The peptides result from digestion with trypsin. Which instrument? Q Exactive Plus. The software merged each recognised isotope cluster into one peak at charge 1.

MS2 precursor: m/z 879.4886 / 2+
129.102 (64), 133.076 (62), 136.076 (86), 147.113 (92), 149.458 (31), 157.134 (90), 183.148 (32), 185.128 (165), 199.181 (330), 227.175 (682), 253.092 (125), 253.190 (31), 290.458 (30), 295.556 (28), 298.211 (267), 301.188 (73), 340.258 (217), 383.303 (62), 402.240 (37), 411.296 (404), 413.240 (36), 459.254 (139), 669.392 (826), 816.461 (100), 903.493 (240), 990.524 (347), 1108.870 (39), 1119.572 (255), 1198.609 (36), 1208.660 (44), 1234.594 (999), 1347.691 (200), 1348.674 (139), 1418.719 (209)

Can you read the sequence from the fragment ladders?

Precursor neutral mass is 1756.963 Da (m/z 879.4886, charge state 2+).

The y-ion series, read from the C-terminus, with a start of 19.018 (water plus a proton):
y1 147.113: +128.095 = K
y3 301.188: +154.075 = a gap, perhaps G + P
y5 459.254: +158.066 = a gap, perhaps A + S, or G + T
y7 669.392: +210.138 = a gap, perhaps L/I + P
y8 816.461: +147.069 = F
y9 903.493: +87.032 = S
y10 990.524: +87.031 = S
y11 1119.572: +129.048 = E
y12 1234.594: +115.022 = D
y14 1418.719: +184.125 = a gap, perhaps A + L/I
Last y -> MH+ (whole peptide): 339.25 = residues not identified by this step

Take a proton (1.007) as the start and read the b series from the N-terminus:
b2 227.175: +226.168 = maybe L/I + L/I
b3 340.258: +113.083 = L/I
b4 411.296: +71.038 = A

Given the precursor mass, the b ion at 411.296 and the y ion at 1234.594 break bonds that are 113.09 apart: L/I

Partial sequence: [226.168]LALDESSF[210.138][158.066][154.075]K. Leu and Ile weigh the same, so both are written L.

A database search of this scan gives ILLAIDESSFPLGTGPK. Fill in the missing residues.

226.168: IL, 226.168 by calculation
210.138: PL, 210.137 by calculation
158.066: GT, 158.069 by calculation
154.075: GP, 154.074 by calculation
Total: 1756.961 Da calculated, 1756.963 Da from the precursor.

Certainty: 99%
Fragment annotation: 147.113 = y1, 301.188 = y3, 459.254 = y5, 669.392 = y7, 816.461 = y8, 903.493 = y9, 990.524 = y10, 1119.572 = y11, 1234.594 = y12, 1418.719 = y14, 227.175 = b2, 340.258 = b3, 411.296 = b4, 129.102 = y1-H2O, 199.181 = a2, 383.303 = a4, 157.134 = int(LA-CO), 185.128 = int(LA), 298.211 = int(LLA), 413.240 = int(LAID)